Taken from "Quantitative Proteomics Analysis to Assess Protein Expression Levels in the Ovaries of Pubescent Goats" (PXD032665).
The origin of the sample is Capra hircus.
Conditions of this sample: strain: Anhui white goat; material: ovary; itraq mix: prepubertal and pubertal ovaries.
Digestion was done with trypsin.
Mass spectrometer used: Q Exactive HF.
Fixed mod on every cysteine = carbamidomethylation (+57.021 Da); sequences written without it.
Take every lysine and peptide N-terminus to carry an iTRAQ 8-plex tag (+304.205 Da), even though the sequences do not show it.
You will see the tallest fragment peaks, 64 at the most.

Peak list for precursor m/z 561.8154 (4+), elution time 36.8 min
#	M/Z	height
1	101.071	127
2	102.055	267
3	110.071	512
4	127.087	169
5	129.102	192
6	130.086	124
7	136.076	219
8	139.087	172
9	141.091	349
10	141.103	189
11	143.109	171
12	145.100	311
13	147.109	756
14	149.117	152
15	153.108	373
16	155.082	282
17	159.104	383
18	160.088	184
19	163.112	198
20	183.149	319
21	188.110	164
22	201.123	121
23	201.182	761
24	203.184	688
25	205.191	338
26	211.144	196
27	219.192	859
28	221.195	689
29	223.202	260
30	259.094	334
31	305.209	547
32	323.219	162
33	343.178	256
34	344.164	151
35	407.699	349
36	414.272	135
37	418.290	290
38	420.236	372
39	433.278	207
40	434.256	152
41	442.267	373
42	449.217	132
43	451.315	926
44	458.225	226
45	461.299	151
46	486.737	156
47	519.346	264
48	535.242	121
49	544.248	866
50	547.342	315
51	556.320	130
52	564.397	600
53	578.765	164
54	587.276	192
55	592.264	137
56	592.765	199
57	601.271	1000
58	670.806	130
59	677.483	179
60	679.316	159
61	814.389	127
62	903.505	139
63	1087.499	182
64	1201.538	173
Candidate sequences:
1. HNEETGDNVGPLIIK, probability 99%
Formula: C84[13C]14H162N26[15N]2O31 | Monoisotopic mass: 2243.2371 Da | Precursor error: -2.1 ppm | Bond coverage: 12 of 14 | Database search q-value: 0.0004 | Observed mass: 2243.232 Da | Stretches of unproven order: V9-G10, P11-L12
Fragment assignments: 451.315 = y1 +K | 564.397 = y2 +I | 677.483 = y3 +I | 442.267 = b1 +H | 556.320 = b2 +N | 343.178 = b3++ +E | 814.389 = b4 +E | 407.699 = b4++ | 458.225 = b5++ +T | 486.737 = b6++ +G | 1087.499 = b7 +D | 544.248 = b7++ | 1201.538 = b8 +N | 601.271 = b8++ | 679.316 = b10++ +VG | 449.217 = b5-H2O++ | 535.242 = b7-H2O++ | 592.264 = b8-H2O++ | 592.765 = b8-NH3++ | 670.806 = b10-NH3++ | 414.272 = a1 | 102.055 = imm. E | 110.071 = imm. H | 305.209 = cleaved tag